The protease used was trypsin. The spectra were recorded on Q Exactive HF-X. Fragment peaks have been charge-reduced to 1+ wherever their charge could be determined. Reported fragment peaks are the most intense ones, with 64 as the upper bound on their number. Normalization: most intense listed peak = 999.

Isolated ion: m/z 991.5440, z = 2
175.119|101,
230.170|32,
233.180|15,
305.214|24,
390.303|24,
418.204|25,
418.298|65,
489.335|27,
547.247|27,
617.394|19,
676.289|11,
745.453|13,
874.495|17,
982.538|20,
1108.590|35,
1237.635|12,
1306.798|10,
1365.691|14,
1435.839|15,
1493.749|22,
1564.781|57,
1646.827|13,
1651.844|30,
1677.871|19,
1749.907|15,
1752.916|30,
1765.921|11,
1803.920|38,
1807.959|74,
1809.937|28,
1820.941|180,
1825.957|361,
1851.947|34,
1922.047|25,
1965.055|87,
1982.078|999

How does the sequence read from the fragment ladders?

The precursor m/z of 991.5440 at charge 2+ translates to a neutral mass of 1981.073 Da.

From the C-terminus, the y series, with water plus one proton (19.018) as its origin:
y1 175.119: +156.101 = R
y3 418.204: +243.085 = a gap consistent with D + Q, or E + N, or G + W
y4 547.247: +129.043 = E
y5 676.289: +129.042 = E
y6 1108.590: +432.301 = K(+304.21)
y7 1237.635: +129.045 = E
y8 1365.691: +128.056 = Q
y9 1493.749: +128.058 = Q
y10 1564.781: +71.032 = A
Delta mass, final y ion to intact peptide (MH+): 417.30 = L/I with the terminal +304.21

With a proton (1.007) as the starting point, the b ladder from the N-terminus reads:
b1 418.298: +417.291 = L/I with the terminal +304.21
b2 489.335: +71.037 = A
b3 617.394: +128.059 = Q
b4 745.453: +128.059 = Q
b5 874.495: +129.042 = E
b6 1306.798: +432.303 = K(+304.21)
b7 1435.839: +129.041 = E
b ion 1807.959: +372.120 = a gap of unknown composition
Subtracting water and the last b ion from MH+: 156.11 = R

These steps get as far as [TMTpro]-LAQQEK[TMTpro]EE(243.085 Da)R, leaving the gaps open. Each L may be isoleucine.

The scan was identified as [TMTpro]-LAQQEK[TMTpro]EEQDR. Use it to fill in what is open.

243.085 = QD (calculated 243.086)
The whole peptide comes to 1981.073 Da, against 1981.073 measured.

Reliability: 0.99
Assignments: precursor 1982.078 | y1 175.119 | b10 1807.959 | b1 418.298 | y10 1564.781 | y6 1108.590 | y4 547.247 | b2 489.335 | y3 418.204 | whole tag 305.214 | a1 390.303 | y9 1493.749 | precursor-18^2 982.538 | b3 617.394 | b5 874.495 | b7 1435.839 | y8 1365.691 | b4 745.453 | y7 1237.635 | y5 676.289 | b6 1306.798